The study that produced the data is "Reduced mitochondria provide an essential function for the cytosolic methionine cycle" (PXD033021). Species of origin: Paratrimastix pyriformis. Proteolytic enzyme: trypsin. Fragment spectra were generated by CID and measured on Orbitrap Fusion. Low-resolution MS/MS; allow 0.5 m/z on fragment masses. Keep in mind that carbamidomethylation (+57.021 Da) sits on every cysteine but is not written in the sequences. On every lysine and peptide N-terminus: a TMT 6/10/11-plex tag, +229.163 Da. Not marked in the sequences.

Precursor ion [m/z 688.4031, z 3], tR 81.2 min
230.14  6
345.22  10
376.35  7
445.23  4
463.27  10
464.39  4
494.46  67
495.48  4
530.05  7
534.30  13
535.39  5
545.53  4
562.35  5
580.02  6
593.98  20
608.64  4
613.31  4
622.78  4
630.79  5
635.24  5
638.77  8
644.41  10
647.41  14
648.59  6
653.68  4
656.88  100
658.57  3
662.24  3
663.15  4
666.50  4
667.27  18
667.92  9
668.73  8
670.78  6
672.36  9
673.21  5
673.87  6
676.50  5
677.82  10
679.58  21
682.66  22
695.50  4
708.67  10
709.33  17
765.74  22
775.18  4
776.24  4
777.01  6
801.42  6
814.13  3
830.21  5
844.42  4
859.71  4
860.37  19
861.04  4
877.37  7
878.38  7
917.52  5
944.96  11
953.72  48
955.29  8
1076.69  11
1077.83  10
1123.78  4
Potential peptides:
- DGIKDAQTELASK - 99%
PTMs: only the fixed ones
Monoisotopic mass: 2062.1879 Da
Precursor mass error: -0.2 ppm
Share of listed intensity explained: 39%
Bond coverage: 9 of 12
From protein: Uncharacterized protein (PAPYR_7184, A0ABQ8UG67)
Position in protein: 30-42
Species: Paratrimastix pyriformis
Peak annotations:
345.22	b1
376.35	y1
445.23	y2-H2O
463.27	y2
464.39	y2 M+1
494.46	b5^2
534.30	y3
535.39	y3 M+1
593.98	b7^2
644.41	b8^2
647.41	y4
648.59	y4 M+1
682.66	precursor-H2O^3
709.33	b9^2
765.74	b10^2
775.18	y10^2
844.42	b12^2
860.37	y12^2
1076.69	y8